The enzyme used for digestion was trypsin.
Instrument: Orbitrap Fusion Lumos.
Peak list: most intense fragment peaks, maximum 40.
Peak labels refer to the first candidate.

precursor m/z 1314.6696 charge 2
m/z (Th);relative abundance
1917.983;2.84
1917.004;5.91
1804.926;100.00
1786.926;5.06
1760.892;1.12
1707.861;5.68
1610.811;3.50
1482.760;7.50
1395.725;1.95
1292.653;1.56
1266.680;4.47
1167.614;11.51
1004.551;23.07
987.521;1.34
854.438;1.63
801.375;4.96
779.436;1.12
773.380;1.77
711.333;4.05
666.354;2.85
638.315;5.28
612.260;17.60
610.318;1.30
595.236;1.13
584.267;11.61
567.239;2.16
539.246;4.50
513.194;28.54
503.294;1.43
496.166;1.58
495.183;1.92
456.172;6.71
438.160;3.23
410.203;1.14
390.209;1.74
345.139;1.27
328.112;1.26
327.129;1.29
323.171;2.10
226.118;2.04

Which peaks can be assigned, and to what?
y3 +NTR = 390.209, y4 +I = 503.294, y5 +Y = 666.354, y6 +L = 779.436, y8 +PQ = 1004.551, y9 +Y = 1167.614, y10 +V = 1266.680, y11 +E = 1395.725, y12 +S = 1482.760, y13 +Q = 1610.811, y14 +P = 1707.861, y14++ = 854.438, y15 +P = 1804.926, y16 +L = 1917.983, b3 +(-17.03)-QDT = 328.112, b4 +Q = 456.172, b5 +G = 513.194, b6 +V = 612.260, b7 +V = 711.333, y8-NH3 = 987.521, y15-H2O = 1786.926, b4-H2O = 438.160, b5-H2O = 495.183, b5-NH3 = 496.166, b6-NH3 = 595.236, a6 = 584.267, int PQ = 226.118, int PPQ = 323.171, int DTQ-H2O = 327.129, int DTQ = 345.139, int PPQS = 410.203, int PPQSE = 539.246, int PPQSEV = 638.315

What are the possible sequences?
(-17.03)-QDTQGVVLPPQSEVYPQLYINTR (99%)